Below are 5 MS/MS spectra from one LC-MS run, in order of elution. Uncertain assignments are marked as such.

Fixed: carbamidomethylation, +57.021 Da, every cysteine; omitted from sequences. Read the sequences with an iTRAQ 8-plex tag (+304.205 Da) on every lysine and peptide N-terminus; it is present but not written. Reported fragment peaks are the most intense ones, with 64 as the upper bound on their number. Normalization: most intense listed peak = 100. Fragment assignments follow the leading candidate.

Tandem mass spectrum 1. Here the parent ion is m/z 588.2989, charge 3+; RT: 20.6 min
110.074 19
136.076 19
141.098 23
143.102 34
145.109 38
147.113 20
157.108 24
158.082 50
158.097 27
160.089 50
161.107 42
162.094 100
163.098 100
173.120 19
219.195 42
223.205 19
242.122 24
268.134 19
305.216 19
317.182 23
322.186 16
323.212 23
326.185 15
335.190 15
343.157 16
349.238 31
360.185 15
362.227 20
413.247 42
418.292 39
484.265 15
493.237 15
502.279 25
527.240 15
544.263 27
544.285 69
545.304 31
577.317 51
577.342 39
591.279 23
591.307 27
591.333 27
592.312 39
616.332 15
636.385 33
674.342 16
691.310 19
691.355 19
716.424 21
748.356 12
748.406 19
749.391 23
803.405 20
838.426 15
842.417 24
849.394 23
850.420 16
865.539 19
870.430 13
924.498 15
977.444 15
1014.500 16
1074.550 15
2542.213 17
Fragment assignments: none
Best candidate: unknown

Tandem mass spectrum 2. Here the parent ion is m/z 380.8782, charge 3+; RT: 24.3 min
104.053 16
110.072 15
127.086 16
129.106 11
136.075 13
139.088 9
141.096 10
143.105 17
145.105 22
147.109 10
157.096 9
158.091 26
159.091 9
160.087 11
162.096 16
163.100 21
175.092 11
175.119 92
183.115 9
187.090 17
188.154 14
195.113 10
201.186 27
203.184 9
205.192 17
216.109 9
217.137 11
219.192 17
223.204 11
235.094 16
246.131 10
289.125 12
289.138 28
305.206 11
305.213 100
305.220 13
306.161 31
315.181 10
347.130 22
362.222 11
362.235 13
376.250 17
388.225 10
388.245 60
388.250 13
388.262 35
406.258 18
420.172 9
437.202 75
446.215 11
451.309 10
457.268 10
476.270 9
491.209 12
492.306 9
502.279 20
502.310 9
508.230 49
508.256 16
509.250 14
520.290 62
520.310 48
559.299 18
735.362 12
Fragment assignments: none
Best candidate: not identified

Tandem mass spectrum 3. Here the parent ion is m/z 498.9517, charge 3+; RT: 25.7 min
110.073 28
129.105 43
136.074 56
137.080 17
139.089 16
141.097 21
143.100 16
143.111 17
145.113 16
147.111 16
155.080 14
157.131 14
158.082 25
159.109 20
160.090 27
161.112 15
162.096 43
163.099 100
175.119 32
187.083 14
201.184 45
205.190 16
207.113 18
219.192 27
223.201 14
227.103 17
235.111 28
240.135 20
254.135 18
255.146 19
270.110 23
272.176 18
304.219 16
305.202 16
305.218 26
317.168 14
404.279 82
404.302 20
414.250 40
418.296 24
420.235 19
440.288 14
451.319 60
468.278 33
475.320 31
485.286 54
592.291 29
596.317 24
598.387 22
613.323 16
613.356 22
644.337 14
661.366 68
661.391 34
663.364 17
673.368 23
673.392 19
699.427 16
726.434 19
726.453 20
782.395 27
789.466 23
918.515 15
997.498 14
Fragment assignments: none
Best candidate: unidentified

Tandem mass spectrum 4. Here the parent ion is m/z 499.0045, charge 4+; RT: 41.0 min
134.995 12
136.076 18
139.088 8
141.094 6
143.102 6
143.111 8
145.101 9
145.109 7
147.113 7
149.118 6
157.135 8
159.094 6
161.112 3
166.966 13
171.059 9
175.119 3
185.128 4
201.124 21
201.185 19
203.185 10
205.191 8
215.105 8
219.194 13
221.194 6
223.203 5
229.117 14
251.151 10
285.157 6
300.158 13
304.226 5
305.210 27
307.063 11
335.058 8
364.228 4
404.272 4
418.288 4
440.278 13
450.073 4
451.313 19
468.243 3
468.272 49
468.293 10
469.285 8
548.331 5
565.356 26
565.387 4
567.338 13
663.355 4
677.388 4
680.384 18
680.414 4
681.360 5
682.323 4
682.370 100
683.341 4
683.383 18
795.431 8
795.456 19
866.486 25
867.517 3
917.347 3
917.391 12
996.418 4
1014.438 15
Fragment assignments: none
Best candidate: not identified

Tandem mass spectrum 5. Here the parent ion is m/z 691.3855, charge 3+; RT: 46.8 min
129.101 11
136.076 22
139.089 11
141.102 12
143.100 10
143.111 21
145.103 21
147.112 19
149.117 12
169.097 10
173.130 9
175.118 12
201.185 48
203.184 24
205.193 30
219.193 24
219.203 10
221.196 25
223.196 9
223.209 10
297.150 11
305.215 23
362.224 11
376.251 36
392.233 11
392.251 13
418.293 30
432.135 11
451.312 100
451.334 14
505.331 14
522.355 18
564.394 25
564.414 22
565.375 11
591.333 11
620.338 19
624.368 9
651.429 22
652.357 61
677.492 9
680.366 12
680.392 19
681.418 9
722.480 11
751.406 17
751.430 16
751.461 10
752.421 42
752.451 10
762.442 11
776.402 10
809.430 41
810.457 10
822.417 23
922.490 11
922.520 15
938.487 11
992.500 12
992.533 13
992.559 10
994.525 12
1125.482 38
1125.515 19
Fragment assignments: none
Best candidate: none found

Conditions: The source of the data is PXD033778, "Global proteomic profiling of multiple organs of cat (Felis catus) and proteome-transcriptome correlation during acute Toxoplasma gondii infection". This one is from Felis catus. The sample: time: 7 days post-infection. The sample was digested using trypsin. Acquisition instrument: TripleTOF 5600.